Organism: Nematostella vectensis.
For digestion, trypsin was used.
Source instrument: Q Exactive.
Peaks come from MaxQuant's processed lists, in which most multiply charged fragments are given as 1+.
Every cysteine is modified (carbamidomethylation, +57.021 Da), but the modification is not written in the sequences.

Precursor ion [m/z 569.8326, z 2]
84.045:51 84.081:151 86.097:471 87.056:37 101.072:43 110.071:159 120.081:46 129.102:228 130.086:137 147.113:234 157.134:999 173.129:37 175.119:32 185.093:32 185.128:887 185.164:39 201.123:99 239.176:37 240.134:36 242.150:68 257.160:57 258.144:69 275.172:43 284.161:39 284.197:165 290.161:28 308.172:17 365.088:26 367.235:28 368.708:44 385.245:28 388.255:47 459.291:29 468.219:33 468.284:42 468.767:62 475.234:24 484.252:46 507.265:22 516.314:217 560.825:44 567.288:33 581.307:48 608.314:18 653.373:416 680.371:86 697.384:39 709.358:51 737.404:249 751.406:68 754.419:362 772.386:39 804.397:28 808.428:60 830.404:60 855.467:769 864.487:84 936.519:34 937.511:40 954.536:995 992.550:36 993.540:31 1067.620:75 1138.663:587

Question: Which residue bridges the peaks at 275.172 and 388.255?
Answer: Spacing 113.083 -> leucine or isoleucine (L/I), residue mass 113.084.

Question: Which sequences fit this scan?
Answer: AIVTTHGALQK - 99%

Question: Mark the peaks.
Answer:
ion	m/z
Q-NH3 immonium	84.05
K-NH3 immonium	84.08
L/I immonium	86.10
Q immonium	101.07
H immonium	110.07
y1-H2O	129.10
y1-NH3	130.09
y1	147.11
a2	157.13
int(VT-CO)	173.13
b2	185.13
int(VT)	201.12
int(LQ)	242.15
y2-H2O	257.16
y2-NH3	258.14
y2	275.17
b3	284.20
b4-H2O	367.24
y7-H2O 2+	368.71
b4	385.25
y3	388.26
y4	459.29
b5-H2O	468.28
y9-H2O 2+	468.77
y5	516.31
precursor-H2O 2+	560.83
y6	653.37
b7	680.37
b8	751.41
y7	754.42
y8	855.47
b9	864.49
y9-H2O	936.52
y9-NH3	937.51
y9	954.54
b10	992.55
y10	1067.62
precursor	1138.66

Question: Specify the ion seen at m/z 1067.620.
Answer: m/z 1067.620 = y10; the last 10 residues (IVTTHGALQK), charge 1+.

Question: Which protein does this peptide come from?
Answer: D-3-phosphoglycerate dehydrogenase (NEMVEDRAFT_v1g170150, A7SFV8), residues 355 to 365.